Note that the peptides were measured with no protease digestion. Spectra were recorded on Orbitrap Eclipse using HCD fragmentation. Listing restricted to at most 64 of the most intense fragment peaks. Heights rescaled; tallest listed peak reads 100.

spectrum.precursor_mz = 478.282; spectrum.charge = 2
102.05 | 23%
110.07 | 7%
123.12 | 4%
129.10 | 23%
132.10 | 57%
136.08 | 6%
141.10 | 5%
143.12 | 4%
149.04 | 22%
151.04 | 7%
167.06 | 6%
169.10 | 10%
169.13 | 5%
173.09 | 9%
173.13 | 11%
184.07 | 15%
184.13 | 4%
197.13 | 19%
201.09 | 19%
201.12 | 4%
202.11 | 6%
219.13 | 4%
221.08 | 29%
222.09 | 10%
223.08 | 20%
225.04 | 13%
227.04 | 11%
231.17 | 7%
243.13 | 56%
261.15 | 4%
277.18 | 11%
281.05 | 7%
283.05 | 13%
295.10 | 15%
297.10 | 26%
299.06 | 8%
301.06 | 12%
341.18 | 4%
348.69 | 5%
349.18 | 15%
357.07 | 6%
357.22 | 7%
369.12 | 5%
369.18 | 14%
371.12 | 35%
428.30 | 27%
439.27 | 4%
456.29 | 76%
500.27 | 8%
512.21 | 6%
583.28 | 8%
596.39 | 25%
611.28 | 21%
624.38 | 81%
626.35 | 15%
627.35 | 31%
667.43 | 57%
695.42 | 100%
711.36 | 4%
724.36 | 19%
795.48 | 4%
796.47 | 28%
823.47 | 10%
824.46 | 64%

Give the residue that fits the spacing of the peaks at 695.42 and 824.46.
The match is glutamate (E): gap 129.04, residue mass 129.04.

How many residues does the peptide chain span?
9 residues in total.

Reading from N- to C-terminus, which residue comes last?
The residue is leucine or isoleucine (L/I).

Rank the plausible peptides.
  RSLVPAAEL [firm]

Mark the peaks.
m/z 132.10: y1
m/z 261.15: y2
m/z 500.27: y5
m/z 357.22: b3
m/z 456.29: b4
m/z 277.18: b5^2+
m/z 624.38: b6
m/z 695.42: b7
m/z 824.46: b8
m/z 243.13: y2-H2O
m/z 439.27: b4-NH3
m/z 428.30: a4
m/z 596.39: a6
m/z 667.43: a7
m/z 796.47: a8
m/z 369.18: PAAE internal
m/z 102.05: Imm-E

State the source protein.
Plectin (PLEC, Q15149), residues 3115 to 3123.